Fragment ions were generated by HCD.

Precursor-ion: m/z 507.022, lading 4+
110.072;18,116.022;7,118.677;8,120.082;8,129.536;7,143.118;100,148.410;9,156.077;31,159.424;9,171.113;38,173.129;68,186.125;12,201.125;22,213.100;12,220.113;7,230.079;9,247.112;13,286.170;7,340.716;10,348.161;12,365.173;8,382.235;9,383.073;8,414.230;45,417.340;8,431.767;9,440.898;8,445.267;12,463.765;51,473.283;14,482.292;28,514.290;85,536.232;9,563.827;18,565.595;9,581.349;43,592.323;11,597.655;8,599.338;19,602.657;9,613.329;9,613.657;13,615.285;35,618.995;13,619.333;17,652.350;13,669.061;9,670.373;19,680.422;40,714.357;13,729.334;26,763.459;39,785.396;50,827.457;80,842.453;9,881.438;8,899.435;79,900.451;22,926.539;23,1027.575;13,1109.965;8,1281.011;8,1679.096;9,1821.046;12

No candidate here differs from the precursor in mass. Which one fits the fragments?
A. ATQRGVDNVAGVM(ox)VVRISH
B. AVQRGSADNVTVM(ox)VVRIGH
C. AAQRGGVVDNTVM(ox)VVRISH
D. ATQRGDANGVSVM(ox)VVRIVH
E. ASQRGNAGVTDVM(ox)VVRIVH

B

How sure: 0.99
Labelled peaks:
mz,ion
156.08,y1
213.10,y2
482.29,y4
581.35,y5
680.42,y6
340.72,y6^2
827.46,y7
414.23,y7^2
926.54,y8
463.77,y8^2
1027.58,y9
514.29,y9^2
563.83,y10^2
619.00,y17^3
171.11,b2
670.37,b7
785.40,b8
899.44,b9
763.46,y7-CH4SO
382.24,y7-CH4SO^2
431.77,y8-CH4SO^2
652.35,b7-H2O
881.44,b9-H2O
714.36,b14-NH3^2
143.12,a2
173.13,int(VT-CO)
201.13,int(VT)
230.08,int(DN)
247.11,int(VM(ox))
348.16,int(TVM(ox))
110.07,immonium H
619.33,y17^3+i